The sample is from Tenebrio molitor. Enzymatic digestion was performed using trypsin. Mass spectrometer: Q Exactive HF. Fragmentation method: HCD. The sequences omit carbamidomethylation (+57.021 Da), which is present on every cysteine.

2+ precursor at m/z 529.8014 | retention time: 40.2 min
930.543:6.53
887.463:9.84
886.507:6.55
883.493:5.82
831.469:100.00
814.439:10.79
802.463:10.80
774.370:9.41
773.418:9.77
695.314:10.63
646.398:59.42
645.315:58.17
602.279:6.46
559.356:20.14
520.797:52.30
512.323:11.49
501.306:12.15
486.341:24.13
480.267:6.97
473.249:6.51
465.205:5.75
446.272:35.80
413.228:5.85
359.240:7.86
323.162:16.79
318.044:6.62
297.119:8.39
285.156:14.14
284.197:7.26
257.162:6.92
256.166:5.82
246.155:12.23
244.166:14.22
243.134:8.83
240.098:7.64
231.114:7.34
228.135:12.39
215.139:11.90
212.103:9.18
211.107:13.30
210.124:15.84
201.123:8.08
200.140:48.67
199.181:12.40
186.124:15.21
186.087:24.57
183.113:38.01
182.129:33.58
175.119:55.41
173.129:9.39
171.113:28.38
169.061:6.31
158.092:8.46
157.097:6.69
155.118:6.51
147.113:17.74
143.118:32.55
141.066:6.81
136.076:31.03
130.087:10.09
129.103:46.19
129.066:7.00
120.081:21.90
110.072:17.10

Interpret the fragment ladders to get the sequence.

A precursor at m/z 529.8014 with charge 2+ means a neutral mass of 1057.588 Da.

Reading the y ions from the C-terminus, with water plus a proton (19.018) as the start:
y1 175.119: +156.101 = R
y2 246.155: +71.036 = A
y3 359.240: +113.085 = L/I
y4 446.272: +87.032 = S
y5 559.356: +113.084 = L/I
y 831.469: +272.113 = an unread stretch
y 930.543: +99.074 = V
Going from the last y ion to the whole peptide (MH+): 128.05 = Q

b series, N-terminal end first, starting from the mass of a proton (1.007):
b2 228.135: +227.128 = possibly A + R, or L/I + N, or Q + V
b3 285.156: +57.021 = G

Between the cleavages of b 285.156 and y 559.356, by the precursor mass: 215.09 = possibly N + T, or Q + S

What the steps support is QVG<gap 215.09>LSLAR; they leave the rest open. I and L are not distinguished.

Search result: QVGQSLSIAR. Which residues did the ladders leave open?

Gap 215.09 -> QS (215.091)
Total: 1057.588 Da calculated, 1057.588 Da from the precursor.

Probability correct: 0.99
Labelled peaks:
- 175.12: y(1)
- 246.16: y(2)
- 359.24: y(3)
- 446.27: y(4)
- 559.36: y(5)
- 831.47: y(8)
- 930.54: y(9)
- 228.14: b(2)
- 285.16: b(3)
- 158.09: y(1)-NH3
- 814.44: y(8)-NH3
- 210.12: b(2)-H2O
- 211.11: b(2)-NH3
- 200.14: a(2)
- 257.16: a(3)
- 520.80: parent-H2O++
- 129.10: int. VG-CO
- 157.10: int. VG
- 173.13: int. SL-CO
- 183.11: int. SL-H2O
- 186.09: int. GQ
- 201.12: int. SL